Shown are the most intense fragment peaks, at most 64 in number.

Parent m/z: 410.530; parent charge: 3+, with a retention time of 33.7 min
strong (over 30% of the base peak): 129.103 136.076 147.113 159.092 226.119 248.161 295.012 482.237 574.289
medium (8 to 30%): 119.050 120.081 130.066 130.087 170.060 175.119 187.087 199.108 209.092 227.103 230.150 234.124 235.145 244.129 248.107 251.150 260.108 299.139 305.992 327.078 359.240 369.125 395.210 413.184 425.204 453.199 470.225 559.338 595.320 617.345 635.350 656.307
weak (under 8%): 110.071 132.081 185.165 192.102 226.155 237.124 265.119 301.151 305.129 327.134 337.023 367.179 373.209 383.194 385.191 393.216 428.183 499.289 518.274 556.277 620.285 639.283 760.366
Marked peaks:
- y1 +K, 147.113
- y2 +T, 248.161
- y4 +YY, 574.289
- y5 +W, 760.366
- b2 +N[Deamidated]K, 244.129
- b4 +PE, 470.225
- b5 +W, 656.307
- y1-H2O, 129.103
- y1-NH3, 130.087
- y2-H2O, 230.150
- y3-H2O, 393.216
- y4-H2O, 556.277
- b2-H2O, 226.119
- b2-NH3, 227.103
- b4-NH3, 453.199
- b5-NH3, 639.283
- internal KP, 226.155
- internal YT-CO, 237.124
- internal YT, 265.119
- internal YY-CO, 299.139
- internal YY, 327.134
- internal PEW, 413.184
- internal YYT, 428.183
- Y immonium, 136.076
- W immonium, 159.092
Call: N[Deamidated]KPEWYYTK
Probability correct: 0.90
Formula: C59H80N12O17
Calculated monoisotopic mass: 1228.5764 Da
Share of listed intensity explained: 56%
Bond coverage: 5 of 8
Protein: Glutathione S-transferase omega-2 (GSTO2, Q9H4Y5)
Neutral mass: 1228.568 Da
Residues the ladder does not order: N1-K2, P3-E4

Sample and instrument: Sampled organism(s): Homo sapiens. Cleavage enzyme: trypsin. Precursors were fragmented using HCD.